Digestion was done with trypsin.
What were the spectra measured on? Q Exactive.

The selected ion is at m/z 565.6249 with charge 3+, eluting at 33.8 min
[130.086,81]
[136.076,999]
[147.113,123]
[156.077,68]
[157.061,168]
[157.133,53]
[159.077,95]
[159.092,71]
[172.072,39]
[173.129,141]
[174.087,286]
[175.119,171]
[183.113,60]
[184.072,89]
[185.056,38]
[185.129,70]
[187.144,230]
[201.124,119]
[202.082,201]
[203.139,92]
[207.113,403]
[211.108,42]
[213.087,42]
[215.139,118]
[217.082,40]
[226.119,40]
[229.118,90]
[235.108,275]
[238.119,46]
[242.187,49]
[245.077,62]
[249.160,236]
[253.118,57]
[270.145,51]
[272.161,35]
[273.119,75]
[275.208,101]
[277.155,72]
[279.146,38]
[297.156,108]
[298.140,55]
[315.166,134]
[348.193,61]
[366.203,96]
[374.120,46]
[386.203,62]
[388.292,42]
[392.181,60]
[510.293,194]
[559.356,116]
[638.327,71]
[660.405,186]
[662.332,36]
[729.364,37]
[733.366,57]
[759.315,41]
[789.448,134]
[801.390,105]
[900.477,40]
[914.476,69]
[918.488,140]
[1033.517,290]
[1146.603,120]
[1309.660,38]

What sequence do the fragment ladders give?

The uncharged mass of the precursor at m/z 565.6249 (3+) is 1693.853 Da.

The y-ion series, read from the C-terminus, with a start of 19.018 (water plus a proton):
y1 147.113: +128.095 = K
y2 275.208: +128.095 = K
y3 388.292: +113.084 = L/I
y5 559.356: +171.064 = a gap, perhaps G + N
y6 660.405: +101.049 = T
y7 789.448: +129.043 = E
y8 918.488: +129.040 = E
y9 1033.517: +115.029 = D
y10 1146.603: +113.086 = L/I
y11 1309.660: +163.057 = Y
Going from the last y ion to the whole peptide (MH+): 385.20 = residues not identified by this step

b series, reading in from the N-terminus, initial value a proton (1.007):
b2 202.082: +201.075 = a gap, perhaps N + S
b3 315.166: +113.084 = L/I
b4 386.203: +71.037 = A

These steps get as far as <201.075>LAYLDEET<171.064>LKK, leaving the gaps open. L is written for L/I.

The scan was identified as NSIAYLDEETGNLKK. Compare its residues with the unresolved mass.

NS weighs 201.075, for the gap of 201.075.
GN weighs 171.064, for the gap of 171.064.
Total: 1693.852 Da calculated, 1693.853 Da from the precursor.

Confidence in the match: firm
Identified fragments:
147.113	y1
275.208	y2
388.292	y3
559.356	y5
660.405	y6
789.448	y7
918.488	y8
1033.517	y9
1146.603	y10
1309.660	y11
202.082	b2
315.166	b3
386.203	b4
130.086	y1-17
900.477	y8-18
184.072	b2-18
185.056	b2-17
297.156	b3-18
298.140	b3-17
174.087	a2
157.133	int IA-28
159.077	int TG
172.072	int GN
173.129	int SI-28
183.113	int SI-18
185.129	int IA
201.124	int SI
207.113	int AY-28
217.082	int DE-28
229.118	int LD
235.108	int AY
242.187	int LK
245.077	int DE
249.160	int YL-28
272.161	int SIA
273.119	int TGN
277.155	int YL
348.193	int IAY
374.120	int DEE
392.181	int YLD
136.076	immonium Y